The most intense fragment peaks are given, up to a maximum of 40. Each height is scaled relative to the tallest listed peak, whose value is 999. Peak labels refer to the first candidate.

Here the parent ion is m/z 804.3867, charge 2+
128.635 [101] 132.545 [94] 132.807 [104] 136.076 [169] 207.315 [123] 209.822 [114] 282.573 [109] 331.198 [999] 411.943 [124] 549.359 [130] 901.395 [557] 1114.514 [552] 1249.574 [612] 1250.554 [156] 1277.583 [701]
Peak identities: 331.198 is y3 +PSK; 901.395 is b8; 1114.514 is b10 +VN; 1277.583 is b11 +Y; 1249.574 is a11; 136.076 is immonium Y
Suggested sequence: DNLRTEGDVNYPSK
Estimated confidence: 60%
Lower-ranked matches: nothing close
Observed mass: 1606.759 Da

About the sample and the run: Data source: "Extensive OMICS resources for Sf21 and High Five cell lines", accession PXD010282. Species listed for the study: Spodoptera frugiperda and Trichoplusia ni. The sample: strain: High Five; material: cells; extract: tryptic peptides, high pH reversed-phase prefractionated; method: MaxQuant Andromeda peak list, HCD FTMS. The protease used was trypsin. Peaks come from MaxQuant's processed lists, in which most multiply charged fragments are given as 1+.